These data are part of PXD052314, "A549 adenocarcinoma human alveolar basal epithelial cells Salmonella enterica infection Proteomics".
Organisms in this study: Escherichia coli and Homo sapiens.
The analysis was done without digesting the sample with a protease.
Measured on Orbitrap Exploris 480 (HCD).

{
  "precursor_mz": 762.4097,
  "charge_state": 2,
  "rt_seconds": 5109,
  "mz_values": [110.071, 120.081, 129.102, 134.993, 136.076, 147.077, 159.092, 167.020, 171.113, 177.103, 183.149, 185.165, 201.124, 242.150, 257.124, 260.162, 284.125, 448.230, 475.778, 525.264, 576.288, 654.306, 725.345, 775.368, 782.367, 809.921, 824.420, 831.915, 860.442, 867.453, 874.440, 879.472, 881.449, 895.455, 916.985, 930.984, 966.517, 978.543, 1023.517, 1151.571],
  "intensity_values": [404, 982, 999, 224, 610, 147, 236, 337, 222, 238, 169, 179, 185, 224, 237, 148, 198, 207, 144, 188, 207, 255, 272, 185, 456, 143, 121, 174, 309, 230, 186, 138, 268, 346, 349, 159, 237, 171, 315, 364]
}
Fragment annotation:
mz,ion
147.077,y2
260.162,y3
284.125,b3
525.264,b6
654.306,b7
725.345,b8
782.367,b9
895.455,b10
1023.517,b11
1151.571,b12
242.150,y3-H2O
867.453,a10
Call: PADLGAEAGLQQLLGA
Probability correct: 0.99
Formula: C66H110N18O23
Precursor mass error: +3.8 ppm
Protein's organism: Homo sapiens
Stretches of unproven order: P1-D3, L4-A6, G15-A16